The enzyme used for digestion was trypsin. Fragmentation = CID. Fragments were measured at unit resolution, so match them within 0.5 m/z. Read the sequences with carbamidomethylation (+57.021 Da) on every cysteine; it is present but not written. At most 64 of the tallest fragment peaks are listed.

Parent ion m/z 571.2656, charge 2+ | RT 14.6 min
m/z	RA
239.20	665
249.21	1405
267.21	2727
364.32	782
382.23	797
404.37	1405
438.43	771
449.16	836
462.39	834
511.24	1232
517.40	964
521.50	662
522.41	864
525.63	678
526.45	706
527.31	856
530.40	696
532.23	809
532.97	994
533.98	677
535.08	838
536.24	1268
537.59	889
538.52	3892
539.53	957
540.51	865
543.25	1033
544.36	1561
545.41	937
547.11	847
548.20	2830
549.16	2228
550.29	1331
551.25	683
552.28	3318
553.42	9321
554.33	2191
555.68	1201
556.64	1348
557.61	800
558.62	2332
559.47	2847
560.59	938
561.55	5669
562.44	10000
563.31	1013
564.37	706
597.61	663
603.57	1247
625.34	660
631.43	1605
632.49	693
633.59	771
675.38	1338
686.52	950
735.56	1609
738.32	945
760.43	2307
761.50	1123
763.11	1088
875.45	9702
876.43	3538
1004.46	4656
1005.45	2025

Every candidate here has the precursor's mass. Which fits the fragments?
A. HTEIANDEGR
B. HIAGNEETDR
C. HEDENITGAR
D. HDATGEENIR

Answer: C, HEDENITGAR. Compare the matched b and y ions: 3 for A, 3 for B, 13 for C and 1 for D.

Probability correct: 99%
Labelled peaks: {"a2": 239.20, "b2-H2O": 249.21, "b2": 267.21, "b3-H2O": 364.32, "b3": 382.23, "y4": 404.37, "y8²⁺": 438.43, "b4": 511.24, "y5": 517.40, "precursor-H2O²⁺": 562.44, "b5": 625.34, "y6": 631.43, "y6 iso1": 632.49, "b6": 738.32, "y7": 760.43, "y7 iso1": 761.50, "y8": 875.45, "y8 iso1": 876.43, "y9": 1004.46, "y9 iso1": 1005.45}